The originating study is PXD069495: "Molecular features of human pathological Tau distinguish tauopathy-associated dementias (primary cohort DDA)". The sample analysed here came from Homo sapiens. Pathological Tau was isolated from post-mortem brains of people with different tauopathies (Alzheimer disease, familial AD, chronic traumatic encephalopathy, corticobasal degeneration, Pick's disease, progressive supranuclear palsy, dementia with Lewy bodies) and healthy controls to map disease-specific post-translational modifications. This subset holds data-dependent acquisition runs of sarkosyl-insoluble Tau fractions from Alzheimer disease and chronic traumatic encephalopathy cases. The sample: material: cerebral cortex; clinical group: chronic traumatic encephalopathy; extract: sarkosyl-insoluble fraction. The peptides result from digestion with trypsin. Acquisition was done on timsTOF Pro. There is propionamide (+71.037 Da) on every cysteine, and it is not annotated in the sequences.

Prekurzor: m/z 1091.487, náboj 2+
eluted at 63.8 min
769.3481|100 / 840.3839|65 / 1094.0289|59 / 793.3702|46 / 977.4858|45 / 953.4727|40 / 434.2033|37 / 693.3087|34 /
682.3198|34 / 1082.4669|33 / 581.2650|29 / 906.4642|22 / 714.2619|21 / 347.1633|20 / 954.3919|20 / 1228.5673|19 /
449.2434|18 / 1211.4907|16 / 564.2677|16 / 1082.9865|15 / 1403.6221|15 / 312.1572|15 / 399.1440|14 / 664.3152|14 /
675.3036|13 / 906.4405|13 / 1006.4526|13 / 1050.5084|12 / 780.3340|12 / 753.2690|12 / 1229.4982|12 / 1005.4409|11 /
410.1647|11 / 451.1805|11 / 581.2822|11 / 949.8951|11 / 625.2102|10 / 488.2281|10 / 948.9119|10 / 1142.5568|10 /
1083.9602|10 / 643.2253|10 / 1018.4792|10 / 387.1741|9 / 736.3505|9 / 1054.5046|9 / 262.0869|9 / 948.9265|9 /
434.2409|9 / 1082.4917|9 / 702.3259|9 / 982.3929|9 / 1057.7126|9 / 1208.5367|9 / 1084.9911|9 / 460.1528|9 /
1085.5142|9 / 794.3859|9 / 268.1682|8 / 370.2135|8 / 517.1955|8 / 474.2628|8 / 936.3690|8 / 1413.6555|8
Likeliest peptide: TALYDESCSSTLASTFSN(+0.98)GR (likely, 80%) / TALYDESCSSTLASTFSNGR(+0.98) (unlikely, 10%)
Source protein: Neuroendocrine convertase 2 (PCSK2, P16519)
Marked peaks (best match): 347.1633 y3, 434.2033 y4, 581.2650 y5, 682.3198 y6, 769.3481 y7, 840.3839 y8, 953.4727 y9, 1054.5046 y10, 1228.5673 y12, 948.9119 y17(2+), 1005.4409 y18(2+), 449.2434 b4, 564.2677 b5, 693.3087 b6, 780.3340 b7, 954.3919 b8, 1229.4982 b11, 664.3152 y6-H2O, 268.1682 b3-H2O, 675.3036 b6-H2O, 936.3690 b8-H2O, 1211.4907 b11-H2O, 1082.4669 precursor-H2O(2+), 1082.9865 precursor-NH3(2+), 262.0869 int(SC), 451.1805 int(TFSN(+0.98))